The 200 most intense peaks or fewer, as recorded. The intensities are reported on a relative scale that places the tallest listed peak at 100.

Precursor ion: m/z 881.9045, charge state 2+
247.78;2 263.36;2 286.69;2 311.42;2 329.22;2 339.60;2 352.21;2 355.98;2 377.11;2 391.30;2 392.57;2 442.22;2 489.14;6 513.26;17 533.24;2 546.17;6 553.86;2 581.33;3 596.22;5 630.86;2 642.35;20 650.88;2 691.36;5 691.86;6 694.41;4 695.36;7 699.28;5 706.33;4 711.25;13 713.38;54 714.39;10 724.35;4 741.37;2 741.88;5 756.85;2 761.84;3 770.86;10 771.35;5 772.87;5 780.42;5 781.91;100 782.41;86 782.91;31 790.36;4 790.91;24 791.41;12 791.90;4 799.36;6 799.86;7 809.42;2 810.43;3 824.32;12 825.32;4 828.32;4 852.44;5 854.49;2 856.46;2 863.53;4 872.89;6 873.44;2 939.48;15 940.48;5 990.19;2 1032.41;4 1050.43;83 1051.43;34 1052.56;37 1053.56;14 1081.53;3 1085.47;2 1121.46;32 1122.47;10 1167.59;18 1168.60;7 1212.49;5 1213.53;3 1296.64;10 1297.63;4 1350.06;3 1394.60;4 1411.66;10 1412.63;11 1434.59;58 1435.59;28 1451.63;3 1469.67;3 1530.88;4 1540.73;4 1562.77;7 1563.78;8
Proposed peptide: SLKPSEAPELDEDEGF
How sure: 0.99
Close rivals: none close
Modified residues: none | Mass error: -0.0 ppm | Share of listed intensity explained: 55% | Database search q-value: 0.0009 | Precursor neutral mass: 1761.794 Da | Order not fixed by the main ion series: S1-K3, P4-E6
Fragment annotation:
b3	329.22
int. DEDE	489.14
y5	596.22
b6	642.35
b7-H2O	695.36
int. PELDED	699.28
b13 2+	706.33
y6	711.25
b7	713.38
b7 iso1	714.39
b14-H2O 2+	761.84
b14 2+	770.86
b15-H2O 2+	790.36
b15 2+	799.36
b15 2+ iso1	799.86
b8	810.43
y7	824.32
y7 iso1	825.32
p-H2O 2+	872.89
b9	939.48
b9 iso1	940.48
y9-H2O	1032.41
y9	1050.43
y9 iso1	1051.43
b10	1052.56
b10 iso1	1053.56
y10	1121.46
y10 iso1	1122.47
b11	1167.59
b11 iso1	1168.60
b12	1296.64
b13	1411.66
y13	1434.59
y13 iso1	1435.59

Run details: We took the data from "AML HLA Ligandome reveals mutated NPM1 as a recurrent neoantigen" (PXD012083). This sample is of Homo sapiens origin. The sample: material: peripheral blood mononuclear cells; clinical group: acute myeloid leukemia; extract: HLA-bound peptides (immunoprecipitation). Which protease was used? None; the peptides were measured undigested. The peptide ions were fragmented by CID.